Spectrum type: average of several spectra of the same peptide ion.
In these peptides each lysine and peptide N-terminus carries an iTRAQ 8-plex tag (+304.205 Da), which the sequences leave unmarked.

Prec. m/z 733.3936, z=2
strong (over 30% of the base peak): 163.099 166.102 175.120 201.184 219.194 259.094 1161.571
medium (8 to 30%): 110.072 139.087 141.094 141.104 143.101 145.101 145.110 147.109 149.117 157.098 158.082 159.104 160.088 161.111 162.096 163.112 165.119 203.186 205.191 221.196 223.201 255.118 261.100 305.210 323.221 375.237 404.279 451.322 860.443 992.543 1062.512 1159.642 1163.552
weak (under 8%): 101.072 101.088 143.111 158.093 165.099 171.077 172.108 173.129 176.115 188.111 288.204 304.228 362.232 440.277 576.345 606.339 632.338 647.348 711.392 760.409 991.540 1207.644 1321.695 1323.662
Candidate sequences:
* VSDEVAADTVR, 90%
Molecular formula: C54[13C]7H104N17[15N]O23
Share of listed intensity explained: 14%
Source protein: PTS system mannose-specific EIIAB component (manX, P69797)
Species: Escherichia coli
Order not fixed by the main ion series: S2-D3, E4-V5, A6-D8, T9-V10
Peaks accounted for:
158.093: y1-17
175.120: y1
305.210: intact tag
375.237: y3
404.279: b1
606.339: b3
632.338: y6
860.443: y8
1062.512: y10

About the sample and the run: In terms of species, the sample is from Escherichia coli. The data were collected using HCD fragmentation.